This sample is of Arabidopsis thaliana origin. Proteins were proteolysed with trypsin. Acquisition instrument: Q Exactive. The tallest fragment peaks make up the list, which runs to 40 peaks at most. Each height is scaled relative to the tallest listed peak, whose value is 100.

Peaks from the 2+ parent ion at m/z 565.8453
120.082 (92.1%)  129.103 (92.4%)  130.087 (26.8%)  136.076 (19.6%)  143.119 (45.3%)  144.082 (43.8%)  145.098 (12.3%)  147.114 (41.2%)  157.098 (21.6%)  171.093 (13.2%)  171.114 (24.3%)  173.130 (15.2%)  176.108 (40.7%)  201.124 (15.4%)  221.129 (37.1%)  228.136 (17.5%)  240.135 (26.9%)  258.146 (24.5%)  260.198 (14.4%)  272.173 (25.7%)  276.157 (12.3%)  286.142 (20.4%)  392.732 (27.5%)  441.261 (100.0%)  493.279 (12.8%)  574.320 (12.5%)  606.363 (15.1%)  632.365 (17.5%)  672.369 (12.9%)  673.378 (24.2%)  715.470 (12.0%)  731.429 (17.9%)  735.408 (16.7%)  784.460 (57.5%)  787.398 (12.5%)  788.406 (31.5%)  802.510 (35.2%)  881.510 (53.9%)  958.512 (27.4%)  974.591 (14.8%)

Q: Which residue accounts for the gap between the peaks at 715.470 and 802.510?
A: Subtraction gives 87.040, which matches the residue mass of serine (S) (87.032).

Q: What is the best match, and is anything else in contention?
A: {"GVTASSIGVVLK": 0.99}

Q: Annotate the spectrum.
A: {"a2": 129.103, "y1": 147.114, "y8": 802.510, "b3-H2O": 240.135, "y1-NH3": 130.087, "b3": 258.146, "b2": 157.098, "y10": 974.591, "y2": 260.198, "y7": 715.470}

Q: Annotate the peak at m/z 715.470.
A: For m/z 715.470, the assignment is y7: the last 7 residues (SIGVVLK), charge 1+.